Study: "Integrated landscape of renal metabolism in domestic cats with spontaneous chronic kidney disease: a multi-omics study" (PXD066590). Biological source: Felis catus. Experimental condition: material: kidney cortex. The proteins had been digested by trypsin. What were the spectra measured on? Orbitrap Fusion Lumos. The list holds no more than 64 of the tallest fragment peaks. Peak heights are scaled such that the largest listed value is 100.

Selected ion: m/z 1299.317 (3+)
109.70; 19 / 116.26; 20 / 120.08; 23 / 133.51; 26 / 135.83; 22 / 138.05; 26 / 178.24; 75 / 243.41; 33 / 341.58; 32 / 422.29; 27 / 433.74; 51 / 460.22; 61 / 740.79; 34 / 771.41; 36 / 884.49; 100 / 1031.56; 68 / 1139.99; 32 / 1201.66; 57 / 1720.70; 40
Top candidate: [TMT6plex]-DDPITLFVALSPQGTAQGELFLDDGHTFNYQTR
Confidence: about even
Could also be: none
Measured neutral mass: 3894.929 Da
Peak labels: 120.08 = immonium F, 460.22 = b2, 771.41 = b5, 884.49 = b6, 1031.56 = b7, 1201.66 = b9